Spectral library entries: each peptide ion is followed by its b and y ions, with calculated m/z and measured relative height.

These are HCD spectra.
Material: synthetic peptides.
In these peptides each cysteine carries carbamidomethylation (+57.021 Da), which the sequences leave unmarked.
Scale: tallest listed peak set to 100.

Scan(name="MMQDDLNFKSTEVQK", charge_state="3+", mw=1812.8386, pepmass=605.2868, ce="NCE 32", mass=np.array([147.113,263.088,275.171,374.240,391.147,483.766,503.282,540.788,597.330,604.330,621.201,654.843,691.362,712.357,776.386,819.457,841.906,966.525,1080.568,1193.652,1308.679,1423.706]), ab=np.array([32,34,29,28,3,8,9,20,28,15,2,40,68,78,100,35,77,37,31,9,3,8]), ion=["y1","b2","y2","y3","b3","y8²⁺","y4","y9²⁺","y10²⁺","y5","b5","y11²⁺","y6","y12²⁺","y13²⁺","y7","y14²⁺","y8","y9","y10","y11","y12"])

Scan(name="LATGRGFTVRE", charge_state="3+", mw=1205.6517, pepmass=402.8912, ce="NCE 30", mass=np.array([148.060,185.128,304.162,403.230,461.249,504.278,511.773,547.291,651.346,708.367]), ab=np.array([3,8,1,4,7,5,89,100,1,5]), ion=["y1","b2","y2","y3","y8²⁺","y4","y9²⁺","y10²⁺","y5","y6"])

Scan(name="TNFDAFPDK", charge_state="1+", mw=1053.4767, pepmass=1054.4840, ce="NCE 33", mass=np.array([147.113,216.098,262.140,359.193,363.166,478.193,506.261,549.230,577.298,692.325,696.299,839.393]), ab=np.array([10,18,13,100,7,17,30,22,12,5,6,4]), ion=["y1","b2","y2","y3","b3","b4","y4","b5","y5","y6","b6","y7"])

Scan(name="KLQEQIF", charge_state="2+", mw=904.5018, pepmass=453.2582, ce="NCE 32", mass=np.array([166.086,242.186,279.170,314.177,370.245,499.287,627.346,740.430]), ab=np.array([100,10,10,2,19,16,41,19]), ion=["y1","b2","y2","b5²⁺","b3","b4","b5","b6"])

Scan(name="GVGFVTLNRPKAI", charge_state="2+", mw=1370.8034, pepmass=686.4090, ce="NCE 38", mass=np.array([132.102,157.097,203.139,214.119,331.234,361.187,406.261,428.287,456.785,460.255,506.319,584.388,585.343,608.364,698.431,788.430,811.515,912.562,944.531,1011.631,1158.699,1169.679,1215.721]), ab=np.array([3,34,4,50,3,22,1,12,6,2,4,10,3,2,31,3,32,100,3,53,5,1,21]), ion=["y1","b2","y2","b3","y3","b4","y7²⁺","y4","y8²⁺","b5","y9²⁺","y5","b11²⁺","y11²⁺","y6","b8","y7","y8","b9","y9","y10","b11","y11"])

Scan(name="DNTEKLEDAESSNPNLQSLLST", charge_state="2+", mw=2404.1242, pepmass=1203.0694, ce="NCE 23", mass=np.array([207.098,230.077,320.182,331.125,433.266,460.167,520.298,588.262,648.356,701.346,761.440,822.853,830.389,875.483,879.395,943.424,945.416,972.536,986.940,1016.453,1038.011,1043.482,1086.579,1088.534,1100.024,1143.540,1145.496,1173.611,1232.528,1260.643,1319.560,1389.686,1433.603,1460.723]), ab=np.array([5,1,9,2,7,8,20,5,23,14,8,2,27,4,12,22,18,100,26,27,2,49,25,4,100,41,46,7,13,17,15,4,32,3]), ion=["y2","b2","y3","b3","y4","b4","y5","b5","y6","b6","y7","b15²⁺","b7","y8","b16²⁺","b17²⁺","b8","y9","b18²⁺","b9","y19²⁺","b19²⁺","y10","y20²⁺","b20²⁺","b21²⁺","b10","y11","b11","y12","b12","y13","b13","y14"])

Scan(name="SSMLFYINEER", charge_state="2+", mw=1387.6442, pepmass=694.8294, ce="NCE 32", mass=np.array([175.071,175.119,304.162,306.112,419.196,433.204,547.247,566.264,660.331,823.394,970.463,1083.547,1214.587]), ab=np.array([5,7,9,20,9,3,19,2,32,75,100,26,5]), ion=["b2","y1","y2","b3","b4","y3","y4","b5","y5","y6","y7","y8","y9"])

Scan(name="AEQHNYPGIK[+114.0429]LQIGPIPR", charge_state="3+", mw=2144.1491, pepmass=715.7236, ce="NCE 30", mass=np.array([175.119,201.087,272.172,466.204,482.309,539.330,568.351,580.247,626.807,652.414,653.404,683.349,701.930,743.311,747.378,780.473,803.920,893.557,897.385,909.013,1010.469,1135.695,1252.607,1365.691]), ab=np.array([7,5,38,10,28,100,11,24,14,65,13,10,20,71,8,66,7,64,21,5,49,12,7,4]), ion=["y1","b2","y2","b4","y4","y5","y9²⁺","b5","b10²⁺","y6","y11²⁺","b11²⁺","y12²⁺","b6","b12²⁺","y7","b13²⁺","y8","b8","y15²⁺","b9","y9","b10","b11"])

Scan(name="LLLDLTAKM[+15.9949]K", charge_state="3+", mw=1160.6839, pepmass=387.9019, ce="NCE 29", mass=np.array([147.113,227.175,294.148,297.668,354.210,411.723,422.243,455.286,468.265,493.280,524.807,594.328,707.412,822.439,935.523]), ab=np.array([15,58,43,13,52,45,28,5,74,49,21,100,52,91,9]), ion=["y1","b2","y2","y5²⁺","y6²⁺","y7²⁺","y3","b4","y8²⁺","y4","y9²⁺","y5","y6","y7","y8"])

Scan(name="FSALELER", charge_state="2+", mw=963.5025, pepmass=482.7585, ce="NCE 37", mass=np.array([175.119,235.108,304.162,306.145,417.246,546.288,659.372,730.409,817.441]), ab=np.array([89,24,9,5,36,52,54,84,100]), ion=["y1","b2","y2","b3","y3","y4","y5","y6","y7"])